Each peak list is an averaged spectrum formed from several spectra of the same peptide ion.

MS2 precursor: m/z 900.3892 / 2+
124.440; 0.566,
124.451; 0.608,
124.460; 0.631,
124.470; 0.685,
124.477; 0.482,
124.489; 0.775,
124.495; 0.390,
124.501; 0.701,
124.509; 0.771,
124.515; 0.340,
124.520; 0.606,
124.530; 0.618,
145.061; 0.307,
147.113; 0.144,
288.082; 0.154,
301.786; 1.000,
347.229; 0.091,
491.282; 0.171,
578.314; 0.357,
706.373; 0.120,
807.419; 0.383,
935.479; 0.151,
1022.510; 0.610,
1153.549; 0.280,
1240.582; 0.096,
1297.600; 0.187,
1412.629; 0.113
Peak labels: 147.113 y1, 347.229 y3, 491.282 y5, 578.314 y6, 706.373 y7, 807.419 y8, 935.479 y9, 1022.510 y10, 1153.549 y11, 1240.582 y12, 1297.600 y13, 1412.629 y14, 145.061 b2, 288.082 internal N[Deamidated]GD
Call: SGAN[Deamidated]GDGSMSQTQSGSTVK 99%
Mods: deamidation on N4
Chemical formula: C68H114N22O33S
Monoisotopic mass: 1798.7639 Da
Bonds covered: 13 of 18

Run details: The biological material was derived from Escherichia coli. Fragmentation was carried out by HCD.